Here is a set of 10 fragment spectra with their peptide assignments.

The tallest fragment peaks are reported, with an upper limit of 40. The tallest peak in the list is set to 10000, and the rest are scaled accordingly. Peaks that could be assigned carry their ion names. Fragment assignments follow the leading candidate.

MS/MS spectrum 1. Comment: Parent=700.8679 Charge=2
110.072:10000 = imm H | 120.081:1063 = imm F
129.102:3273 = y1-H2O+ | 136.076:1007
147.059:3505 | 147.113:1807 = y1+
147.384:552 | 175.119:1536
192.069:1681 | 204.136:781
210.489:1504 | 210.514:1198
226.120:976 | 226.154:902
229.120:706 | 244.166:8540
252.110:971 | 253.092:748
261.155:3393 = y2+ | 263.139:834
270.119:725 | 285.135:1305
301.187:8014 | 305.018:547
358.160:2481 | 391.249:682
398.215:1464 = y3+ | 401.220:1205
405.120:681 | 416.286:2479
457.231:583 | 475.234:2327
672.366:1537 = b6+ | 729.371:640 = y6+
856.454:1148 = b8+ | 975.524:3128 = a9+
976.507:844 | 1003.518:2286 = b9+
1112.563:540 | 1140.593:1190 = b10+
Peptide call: RLTEATPSFHNK
Probability correct: 0.90

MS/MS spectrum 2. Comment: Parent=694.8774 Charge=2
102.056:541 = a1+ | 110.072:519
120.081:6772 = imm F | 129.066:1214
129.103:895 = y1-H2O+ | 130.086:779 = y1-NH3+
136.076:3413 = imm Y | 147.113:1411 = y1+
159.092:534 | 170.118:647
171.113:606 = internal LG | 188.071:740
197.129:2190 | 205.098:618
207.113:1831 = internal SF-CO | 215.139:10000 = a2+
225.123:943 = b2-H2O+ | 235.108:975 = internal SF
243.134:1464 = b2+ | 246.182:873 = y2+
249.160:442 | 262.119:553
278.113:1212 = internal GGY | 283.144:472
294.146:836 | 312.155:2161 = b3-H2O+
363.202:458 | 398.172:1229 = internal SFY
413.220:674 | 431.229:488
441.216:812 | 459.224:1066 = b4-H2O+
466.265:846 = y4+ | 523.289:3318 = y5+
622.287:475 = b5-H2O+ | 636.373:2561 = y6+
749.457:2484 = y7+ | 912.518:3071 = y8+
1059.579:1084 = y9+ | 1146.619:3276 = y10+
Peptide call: EISFYLLGGYVK
Probability correct: 0.99

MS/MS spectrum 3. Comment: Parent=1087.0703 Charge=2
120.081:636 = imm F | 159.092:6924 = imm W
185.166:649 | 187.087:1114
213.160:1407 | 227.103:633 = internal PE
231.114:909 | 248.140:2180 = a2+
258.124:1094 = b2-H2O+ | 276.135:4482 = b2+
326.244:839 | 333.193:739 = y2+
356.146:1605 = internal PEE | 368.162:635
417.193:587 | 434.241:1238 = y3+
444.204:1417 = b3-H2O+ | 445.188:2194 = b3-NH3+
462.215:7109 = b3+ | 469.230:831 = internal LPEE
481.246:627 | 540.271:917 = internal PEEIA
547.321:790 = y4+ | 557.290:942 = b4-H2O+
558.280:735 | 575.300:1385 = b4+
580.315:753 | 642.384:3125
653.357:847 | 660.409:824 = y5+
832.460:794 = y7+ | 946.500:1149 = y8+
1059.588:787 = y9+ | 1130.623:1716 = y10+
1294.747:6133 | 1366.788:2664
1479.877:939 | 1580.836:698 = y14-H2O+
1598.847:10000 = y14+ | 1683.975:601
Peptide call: QFWLPEEIALNGDLLTWK
Probability correct: 0.99

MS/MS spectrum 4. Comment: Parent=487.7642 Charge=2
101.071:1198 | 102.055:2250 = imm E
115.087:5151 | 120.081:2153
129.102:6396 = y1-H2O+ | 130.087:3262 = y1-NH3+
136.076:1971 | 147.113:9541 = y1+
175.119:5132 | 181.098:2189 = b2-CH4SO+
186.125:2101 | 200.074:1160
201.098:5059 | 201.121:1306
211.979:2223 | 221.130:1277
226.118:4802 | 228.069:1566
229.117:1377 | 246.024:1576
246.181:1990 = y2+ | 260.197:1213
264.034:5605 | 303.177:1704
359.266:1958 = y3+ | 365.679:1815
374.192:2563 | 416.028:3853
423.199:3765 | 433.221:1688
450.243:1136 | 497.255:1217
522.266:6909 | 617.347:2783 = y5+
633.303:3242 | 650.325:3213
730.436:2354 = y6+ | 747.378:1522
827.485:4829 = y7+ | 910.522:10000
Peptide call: M(ox)PIEELVK
Probability correct: 0.99

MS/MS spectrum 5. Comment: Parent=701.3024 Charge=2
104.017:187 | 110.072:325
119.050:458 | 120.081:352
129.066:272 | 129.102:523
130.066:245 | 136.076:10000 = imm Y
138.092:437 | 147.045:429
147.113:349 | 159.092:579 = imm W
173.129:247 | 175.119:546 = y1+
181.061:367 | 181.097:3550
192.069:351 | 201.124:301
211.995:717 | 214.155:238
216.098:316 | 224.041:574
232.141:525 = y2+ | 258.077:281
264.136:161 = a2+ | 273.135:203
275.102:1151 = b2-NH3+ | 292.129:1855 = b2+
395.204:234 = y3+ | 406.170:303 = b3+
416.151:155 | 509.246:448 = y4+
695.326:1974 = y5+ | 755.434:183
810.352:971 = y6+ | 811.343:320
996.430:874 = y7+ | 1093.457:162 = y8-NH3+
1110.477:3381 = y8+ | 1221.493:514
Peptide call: YQNWDWNYGR
Probability correct: 0.99

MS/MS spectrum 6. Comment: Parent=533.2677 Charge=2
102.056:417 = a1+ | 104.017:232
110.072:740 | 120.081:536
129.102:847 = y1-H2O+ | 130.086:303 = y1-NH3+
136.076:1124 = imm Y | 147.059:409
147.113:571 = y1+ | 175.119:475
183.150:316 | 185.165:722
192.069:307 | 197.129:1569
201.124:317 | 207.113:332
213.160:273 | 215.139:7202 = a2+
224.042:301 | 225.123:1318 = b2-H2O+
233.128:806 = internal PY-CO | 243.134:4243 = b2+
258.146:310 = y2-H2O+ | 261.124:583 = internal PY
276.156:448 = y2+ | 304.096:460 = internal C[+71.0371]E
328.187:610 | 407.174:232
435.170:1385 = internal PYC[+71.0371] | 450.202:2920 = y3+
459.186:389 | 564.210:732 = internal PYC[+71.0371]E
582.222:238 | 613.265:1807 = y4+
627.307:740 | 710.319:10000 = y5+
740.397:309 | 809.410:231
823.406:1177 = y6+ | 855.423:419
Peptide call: ELLPYC[+71.0371]EK
Probability correct: 0.90

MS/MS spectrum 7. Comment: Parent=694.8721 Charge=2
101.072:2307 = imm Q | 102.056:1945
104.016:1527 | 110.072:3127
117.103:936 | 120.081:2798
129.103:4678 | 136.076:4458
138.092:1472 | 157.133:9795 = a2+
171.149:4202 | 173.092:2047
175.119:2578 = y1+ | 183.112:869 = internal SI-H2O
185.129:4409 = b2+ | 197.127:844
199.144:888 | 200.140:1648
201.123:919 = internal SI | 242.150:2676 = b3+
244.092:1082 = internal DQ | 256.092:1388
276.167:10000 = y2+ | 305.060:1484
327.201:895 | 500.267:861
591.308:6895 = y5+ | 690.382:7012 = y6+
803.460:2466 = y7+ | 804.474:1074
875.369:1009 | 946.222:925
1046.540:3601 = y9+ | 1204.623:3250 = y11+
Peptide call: ALGTDQLVSIDTR
Probability correct: 0.99

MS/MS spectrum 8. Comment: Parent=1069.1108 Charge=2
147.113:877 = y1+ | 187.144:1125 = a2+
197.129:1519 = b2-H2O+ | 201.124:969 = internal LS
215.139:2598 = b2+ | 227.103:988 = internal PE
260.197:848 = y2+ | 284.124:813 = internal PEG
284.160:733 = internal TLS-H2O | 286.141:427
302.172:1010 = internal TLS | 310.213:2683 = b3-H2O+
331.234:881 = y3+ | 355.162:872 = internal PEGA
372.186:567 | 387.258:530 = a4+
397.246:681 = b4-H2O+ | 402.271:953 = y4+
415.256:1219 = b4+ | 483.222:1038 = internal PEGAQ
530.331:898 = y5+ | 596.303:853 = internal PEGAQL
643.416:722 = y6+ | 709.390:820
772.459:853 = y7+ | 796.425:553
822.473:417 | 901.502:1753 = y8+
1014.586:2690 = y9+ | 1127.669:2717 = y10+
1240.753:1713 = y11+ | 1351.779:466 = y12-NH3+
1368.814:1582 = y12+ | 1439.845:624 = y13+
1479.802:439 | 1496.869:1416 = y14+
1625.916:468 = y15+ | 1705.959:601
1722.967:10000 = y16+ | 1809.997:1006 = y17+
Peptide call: ITLSPEGAQLLLEEIQAALK
Probability correct: 0.99

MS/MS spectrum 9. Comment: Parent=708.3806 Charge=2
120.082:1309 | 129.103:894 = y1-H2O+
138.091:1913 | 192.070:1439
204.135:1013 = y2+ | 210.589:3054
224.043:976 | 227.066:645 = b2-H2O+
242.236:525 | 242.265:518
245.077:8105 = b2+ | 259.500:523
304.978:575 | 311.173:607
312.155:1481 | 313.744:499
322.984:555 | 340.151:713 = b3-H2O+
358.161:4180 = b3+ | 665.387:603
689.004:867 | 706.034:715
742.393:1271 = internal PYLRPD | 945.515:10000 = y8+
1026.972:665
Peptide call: EDILPYLRPDGK
Probability correct: 0.90

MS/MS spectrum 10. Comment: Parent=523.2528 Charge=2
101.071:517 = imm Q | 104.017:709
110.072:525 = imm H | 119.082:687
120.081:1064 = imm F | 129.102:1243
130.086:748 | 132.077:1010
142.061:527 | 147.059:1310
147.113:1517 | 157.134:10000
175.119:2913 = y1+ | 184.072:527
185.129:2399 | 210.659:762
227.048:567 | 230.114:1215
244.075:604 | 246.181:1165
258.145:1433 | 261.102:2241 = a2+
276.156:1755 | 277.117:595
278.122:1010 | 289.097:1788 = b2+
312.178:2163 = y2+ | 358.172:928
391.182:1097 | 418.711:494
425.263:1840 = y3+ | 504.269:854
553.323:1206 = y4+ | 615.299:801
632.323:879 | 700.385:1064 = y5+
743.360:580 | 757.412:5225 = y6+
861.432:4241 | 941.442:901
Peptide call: NC[+71.0371]GFQLHR
Probability correct: 0.90

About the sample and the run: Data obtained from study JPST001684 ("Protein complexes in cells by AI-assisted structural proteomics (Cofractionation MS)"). The sample comes from Bacillus subtilis subsp. subtilis str. 168. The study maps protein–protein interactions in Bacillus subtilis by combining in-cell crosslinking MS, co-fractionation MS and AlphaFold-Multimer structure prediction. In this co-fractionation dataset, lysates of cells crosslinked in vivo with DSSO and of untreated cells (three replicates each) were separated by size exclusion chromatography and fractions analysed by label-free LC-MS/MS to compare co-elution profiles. The proteins were cleaved with trypsin. The data come from Q Exactive.